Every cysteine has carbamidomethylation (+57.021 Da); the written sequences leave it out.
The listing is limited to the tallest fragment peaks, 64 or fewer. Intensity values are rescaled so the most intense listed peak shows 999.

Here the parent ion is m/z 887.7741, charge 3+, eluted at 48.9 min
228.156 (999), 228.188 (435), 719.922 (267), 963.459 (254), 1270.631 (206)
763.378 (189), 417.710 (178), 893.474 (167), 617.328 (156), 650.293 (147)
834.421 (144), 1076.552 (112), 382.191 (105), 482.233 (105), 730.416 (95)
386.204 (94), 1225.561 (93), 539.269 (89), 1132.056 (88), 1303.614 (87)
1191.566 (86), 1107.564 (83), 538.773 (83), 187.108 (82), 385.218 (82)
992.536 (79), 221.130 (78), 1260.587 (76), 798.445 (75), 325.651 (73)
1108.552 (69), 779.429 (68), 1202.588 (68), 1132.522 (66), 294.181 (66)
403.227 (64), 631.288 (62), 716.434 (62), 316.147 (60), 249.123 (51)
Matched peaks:
mz,ion
403.227,y3 +QQK
617.328,y5 +DV
730.416,y6 +L
893.474,y7 +Y
992.536,y8 +V
1107.564,y9 +D
1270.631,y10 +Y
650.293,b7
325.651,b7(2+)
763.378,b8 +L
382.191,b8(2+)
834.421,b9 +A
417.710,b9(2+)
963.459,b10 +E
482.233,b10(2+)
1076.552,b11 +I
538.773,b11(2+)
1191.566,b12 +D
385.218,y3-H2O
386.204,y3-NH3
1260.587,b13-H2O
539.269,b11(2+) iso1
Likeliest peptide: HAAPSDALAEIDSLYDVYLDVQQK, probability 99%
Mods: none | Calculated monoisotopic mass: 2660.2970 Da | Precursor error: +1.3 ppm | Cleavages seen: 13 of 23 | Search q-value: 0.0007 | Species: Equus caballus | Precursor neutral mass: 2660.300 Da | Order taken from the database: H1-A7, S13-L14, D20-V21, Q22-K24

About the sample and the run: Species of origin: Equus caballus. Digestion protease: trypsin. For these measurements the instrument was Q Exactive HF and fragmentation was done by HCD.